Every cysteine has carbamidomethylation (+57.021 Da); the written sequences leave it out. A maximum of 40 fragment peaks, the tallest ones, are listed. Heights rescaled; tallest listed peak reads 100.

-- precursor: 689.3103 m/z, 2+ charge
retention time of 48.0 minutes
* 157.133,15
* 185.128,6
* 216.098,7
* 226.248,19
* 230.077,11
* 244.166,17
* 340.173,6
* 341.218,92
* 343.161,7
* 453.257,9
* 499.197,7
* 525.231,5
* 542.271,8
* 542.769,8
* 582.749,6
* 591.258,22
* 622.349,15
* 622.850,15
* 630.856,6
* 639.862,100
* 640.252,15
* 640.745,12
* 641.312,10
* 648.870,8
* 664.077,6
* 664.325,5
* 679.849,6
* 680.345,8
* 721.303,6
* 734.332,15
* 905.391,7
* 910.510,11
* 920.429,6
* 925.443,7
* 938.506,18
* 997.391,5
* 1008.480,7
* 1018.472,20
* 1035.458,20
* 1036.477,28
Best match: NDIDSVSEEVDR - 0.90
Modified residues: none
Bonds covered: 4 of 11
Measured neutral mass: 1376.606 Da
Order not shown by the fragments: N1-D2, S5-V6, S7-R12
Peaks accounted for:
* 157.133,15 = ?
* 185.128,6 = ?
* 216.098,7 = ?
* 226.248,19 = ?
* 230.077,11 = b2
* 244.166,17 = ?
* 340.173,6 = ?
* 341.218,92 = ?
* 343.161,7 = b3
* 453.257,9 = ?
* 499.197,7 = ?
* 525.231,5 = ?
* 542.271,8 = ?
* 542.769,8 = ?
* 582.749,6 = ?
* 591.258,22 = ?
* 622.349,15 = ?
* 622.850,15 = ?
* 630.856,6 = ?
* 639.862,100 = ?
* 640.252,15 = ?
* 640.745,12 = ?
* 641.312,10 = ?
* 648.870,8 = ?
* 664.077,6 = ?
* 664.325,5 = ?
* 679.849,6 = ?
* 680.345,8 = ?
* 721.303,6 = ?
* 734.332,15 = y6
* 905.391,7 = ?
* 910.510,11 = ?
* 920.429,6 = y8
* 925.443,7 = ?
* 938.506,18 = ?
* 997.391,5 = ?
* 1008.480,7 = ?
* 1018.472,20 = ?
* 1035.458,20 = y9
* 1036.477,28 = ?

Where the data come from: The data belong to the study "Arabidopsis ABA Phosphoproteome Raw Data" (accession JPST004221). Sample organism: Arabidopsis thaliana. Sample conditions: strain: Col-0; genotype: wild type; material: root; treatment: abscisic acid (ABA); dose: 50 µM; time: 0 min; extract: phosphopeptide enrichment (HAMMOC). Digested with trypsin. The mass spectrometer used was Q Exactive, with HCD as the fragmentation method.